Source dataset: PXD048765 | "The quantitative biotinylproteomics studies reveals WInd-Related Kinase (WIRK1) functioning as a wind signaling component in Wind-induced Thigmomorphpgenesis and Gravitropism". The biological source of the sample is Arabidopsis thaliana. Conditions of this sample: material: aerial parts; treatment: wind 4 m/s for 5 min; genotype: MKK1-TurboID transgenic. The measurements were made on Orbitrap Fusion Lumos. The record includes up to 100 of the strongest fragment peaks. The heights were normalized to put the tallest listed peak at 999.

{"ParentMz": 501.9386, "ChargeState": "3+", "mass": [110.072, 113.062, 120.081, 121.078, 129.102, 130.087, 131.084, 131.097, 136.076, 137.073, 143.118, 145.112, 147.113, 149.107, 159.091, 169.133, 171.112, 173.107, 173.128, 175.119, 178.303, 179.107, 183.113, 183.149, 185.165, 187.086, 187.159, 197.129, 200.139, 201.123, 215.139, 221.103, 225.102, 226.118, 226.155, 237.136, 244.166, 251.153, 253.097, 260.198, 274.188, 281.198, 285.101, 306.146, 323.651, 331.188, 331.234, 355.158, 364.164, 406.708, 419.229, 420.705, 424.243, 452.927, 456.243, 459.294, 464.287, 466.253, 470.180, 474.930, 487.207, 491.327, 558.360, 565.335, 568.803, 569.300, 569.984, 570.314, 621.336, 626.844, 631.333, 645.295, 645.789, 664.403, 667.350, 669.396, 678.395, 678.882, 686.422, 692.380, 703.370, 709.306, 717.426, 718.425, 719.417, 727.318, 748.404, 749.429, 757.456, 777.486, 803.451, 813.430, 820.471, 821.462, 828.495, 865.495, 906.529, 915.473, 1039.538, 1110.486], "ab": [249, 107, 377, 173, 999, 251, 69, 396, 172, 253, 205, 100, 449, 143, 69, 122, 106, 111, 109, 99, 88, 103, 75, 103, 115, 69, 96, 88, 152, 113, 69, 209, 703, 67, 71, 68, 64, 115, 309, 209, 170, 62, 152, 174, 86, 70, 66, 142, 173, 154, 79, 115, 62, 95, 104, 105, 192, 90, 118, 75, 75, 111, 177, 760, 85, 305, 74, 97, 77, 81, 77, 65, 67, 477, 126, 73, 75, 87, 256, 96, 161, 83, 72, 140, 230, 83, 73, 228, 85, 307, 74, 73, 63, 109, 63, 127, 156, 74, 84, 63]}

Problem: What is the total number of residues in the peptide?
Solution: Residue count: 13.

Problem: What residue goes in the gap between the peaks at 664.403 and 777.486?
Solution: The observed gap, 113.083, agrees with the residue mass of leucine or isoleucine (L/I), 113.084.

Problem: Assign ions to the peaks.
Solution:
110.072 → immonium H
120.081 → immonium F
129.102 → y1-18
130.087 → y1-17
147.113 → y1
221.103 → b2-64
260.198 → y2
285.101 → b2
306.146 → int. TGF
355.158 → b6-18^2
364.164 → b6^2
419.229 → int. TGFL
420.705 → b7^2
452.927 → y12^3
464.287 → y4
470.180 → b4
565.335 → y5
664.403 → y6
678.882 → y12^2
709.306 → b6-18
727.318 → b6
777.486 → y7
906.529 → y8

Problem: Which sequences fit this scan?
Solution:
1. M(+15.99)HANKELVTGFLK: 0.99